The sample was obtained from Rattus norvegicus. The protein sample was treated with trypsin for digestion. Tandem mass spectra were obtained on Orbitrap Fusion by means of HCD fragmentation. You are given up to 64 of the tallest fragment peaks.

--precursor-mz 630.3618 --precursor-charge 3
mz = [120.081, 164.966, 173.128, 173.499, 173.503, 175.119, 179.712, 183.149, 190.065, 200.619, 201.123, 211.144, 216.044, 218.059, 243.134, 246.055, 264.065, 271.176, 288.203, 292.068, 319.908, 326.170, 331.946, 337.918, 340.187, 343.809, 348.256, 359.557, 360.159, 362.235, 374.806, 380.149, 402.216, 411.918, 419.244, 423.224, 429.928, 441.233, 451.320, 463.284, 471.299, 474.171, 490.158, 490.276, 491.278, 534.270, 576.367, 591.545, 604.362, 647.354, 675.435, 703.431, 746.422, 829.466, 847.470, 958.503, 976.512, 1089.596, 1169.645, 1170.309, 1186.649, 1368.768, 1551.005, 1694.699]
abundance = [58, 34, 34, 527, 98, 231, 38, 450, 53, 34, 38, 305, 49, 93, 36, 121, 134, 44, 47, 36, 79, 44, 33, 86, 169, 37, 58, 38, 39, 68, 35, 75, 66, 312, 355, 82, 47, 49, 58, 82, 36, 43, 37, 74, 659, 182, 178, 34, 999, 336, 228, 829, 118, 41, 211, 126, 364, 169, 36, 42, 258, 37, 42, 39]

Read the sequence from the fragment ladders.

The neutral mass is 1888.064 Da for the 3+ precursor at m/z 630.3618.

We read the y series from the C-terminus, starting from water plus a proton (19.018):
y1 175.119: +156.101 = R
y2 288.203: +113.084 = L/I
y3 419.244: +131.041 = M
y4 534.270: +115.026 = D
y5 647.354: +113.084 = L/I
y6 746.422: +99.068 = V
y7 847.470: +101.048 = T
y8 976.512: +129.042 = E
y9 1089.596: +113.084 = L/I
y10 1186.649: +97.053 = P
Intact peptide (MH+) less the final y ion: 702.42 = an unresolved gap

b ladder (N-terminus first), start = proton (1.007):
b1 362.235: +361.228 = G with the terminal +304.21
b2 491.278: +129.043 = E
b3 604.362: +113.084 = L/I
b4 703.431: +99.069 = V

The peptide assignment is (tmtpro)-GELVPLETVLDMLR, for which the calculated mass is 1888.066 Da. The mass differences alone cannot distinguish L from I.

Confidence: confident
Ion assignments: b3 604.362 | b4 703.431 | b2 491.278 | int. PL-28 183.149 | y8 976.512 | y3 419.244 | y5 647.354 | int. PL 211.144 | y10 1186.649 | y1 175.119 | a4 675.435 | y7 847.470 | y4 534.270 | a3 576.367 | int. PLE 340.187 | y9 1089.596 | y8-18 958.503 | y6 746.422 | a2 463.284 | b1 362.235 | y3-17 402.216 | int. PLET 441.233 | y2 288.203 | y2-17 271.176 | y7-18 829.466 | int. LDM 360.159 | int. TV 201.123 | int. EL 243.134 | int. TV-28 173.128